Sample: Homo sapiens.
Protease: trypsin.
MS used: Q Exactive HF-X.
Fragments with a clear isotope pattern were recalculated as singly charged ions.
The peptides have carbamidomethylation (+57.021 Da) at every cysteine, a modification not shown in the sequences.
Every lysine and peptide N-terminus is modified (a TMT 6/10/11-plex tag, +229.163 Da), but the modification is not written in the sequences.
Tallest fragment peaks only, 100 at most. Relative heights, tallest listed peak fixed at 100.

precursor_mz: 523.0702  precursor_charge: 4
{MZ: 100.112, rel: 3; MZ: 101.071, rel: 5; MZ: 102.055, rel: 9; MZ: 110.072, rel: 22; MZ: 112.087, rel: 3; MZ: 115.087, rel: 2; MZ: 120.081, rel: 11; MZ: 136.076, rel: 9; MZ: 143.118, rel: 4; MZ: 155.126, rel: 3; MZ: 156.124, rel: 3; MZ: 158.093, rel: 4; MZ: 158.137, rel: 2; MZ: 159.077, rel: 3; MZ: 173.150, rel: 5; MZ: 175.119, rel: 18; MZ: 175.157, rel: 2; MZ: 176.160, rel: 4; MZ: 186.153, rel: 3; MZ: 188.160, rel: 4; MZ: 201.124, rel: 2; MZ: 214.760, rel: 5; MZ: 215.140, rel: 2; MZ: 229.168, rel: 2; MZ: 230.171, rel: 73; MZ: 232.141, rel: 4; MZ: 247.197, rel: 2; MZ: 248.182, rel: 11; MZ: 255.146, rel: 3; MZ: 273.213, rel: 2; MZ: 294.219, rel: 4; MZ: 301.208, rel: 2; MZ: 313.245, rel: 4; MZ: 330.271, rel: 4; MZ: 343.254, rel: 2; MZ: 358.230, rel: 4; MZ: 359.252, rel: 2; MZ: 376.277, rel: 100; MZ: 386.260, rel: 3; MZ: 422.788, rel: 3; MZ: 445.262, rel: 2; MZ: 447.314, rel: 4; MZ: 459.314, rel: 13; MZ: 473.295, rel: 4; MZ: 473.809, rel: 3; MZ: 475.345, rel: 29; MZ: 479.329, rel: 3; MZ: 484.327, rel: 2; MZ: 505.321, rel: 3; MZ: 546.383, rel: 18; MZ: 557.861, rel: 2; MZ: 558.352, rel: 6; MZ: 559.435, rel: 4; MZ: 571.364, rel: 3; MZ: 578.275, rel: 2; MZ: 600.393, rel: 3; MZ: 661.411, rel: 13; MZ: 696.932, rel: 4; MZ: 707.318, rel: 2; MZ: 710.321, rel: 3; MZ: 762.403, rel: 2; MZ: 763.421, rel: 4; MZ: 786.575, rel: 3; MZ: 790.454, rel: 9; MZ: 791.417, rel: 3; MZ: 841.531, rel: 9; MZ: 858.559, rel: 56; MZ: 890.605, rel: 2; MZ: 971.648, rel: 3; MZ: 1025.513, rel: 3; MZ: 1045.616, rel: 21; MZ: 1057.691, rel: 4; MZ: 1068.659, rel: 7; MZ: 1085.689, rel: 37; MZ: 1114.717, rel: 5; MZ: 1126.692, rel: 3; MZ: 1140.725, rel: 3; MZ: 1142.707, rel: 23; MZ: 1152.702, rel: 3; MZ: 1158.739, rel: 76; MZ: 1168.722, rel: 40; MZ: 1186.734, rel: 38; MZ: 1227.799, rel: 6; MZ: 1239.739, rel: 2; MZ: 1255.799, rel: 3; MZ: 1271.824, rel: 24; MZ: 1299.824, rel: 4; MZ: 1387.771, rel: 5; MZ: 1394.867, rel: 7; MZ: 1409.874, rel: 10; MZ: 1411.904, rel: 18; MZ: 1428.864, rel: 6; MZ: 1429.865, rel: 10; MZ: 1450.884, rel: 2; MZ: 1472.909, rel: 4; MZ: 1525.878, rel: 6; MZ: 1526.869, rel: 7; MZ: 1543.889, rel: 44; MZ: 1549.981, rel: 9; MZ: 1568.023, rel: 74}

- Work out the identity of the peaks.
  m/z 376.28: y1
m/z 1158.74: a6
m/z 230.17: whole tag
m/z 858.56: b3
m/z 1543.89: b9
m/z 1168.72: b6-H2O
m/z 1186.73: b6
m/z 1085.69: b5
m/z 475.35: y2
m/z 1271.82: a7
m/z 546.38: y3
m/z 661.41: y4
m/z 1429.87: b8 M+1
m/z 102.06: E immonium
m/z 790.45: y5
m/z 841.53: b3-NH3
m/z 1068.66: b5-NH3
m/z 1526.87: b9-NH3
m/z 1428.86: b8
m/z 1525.88: b9-H2O
m/z 1057.69: a5
m/z 1299.82: b7
m/z 112.09: R-NH3 immonium
m/z 971.65: b4
m/z 359.25: y1-NH3

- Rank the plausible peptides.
  #1 RKDINTIEDAVK [confident, 99%]

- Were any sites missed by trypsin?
  The chain stayed uncut after R1 and K2, which makes 2.

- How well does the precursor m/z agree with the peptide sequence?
  Compared with the calculated m/z (523.0701), the error amounts to +0.3 ppm.

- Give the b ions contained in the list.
  b3, b4, b5, b6, b7, b8 and b9.

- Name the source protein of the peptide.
  NAD-dependent protein deacetylase sirtuin-1 (SIRT1, Q96EB6), residues 237 to 248.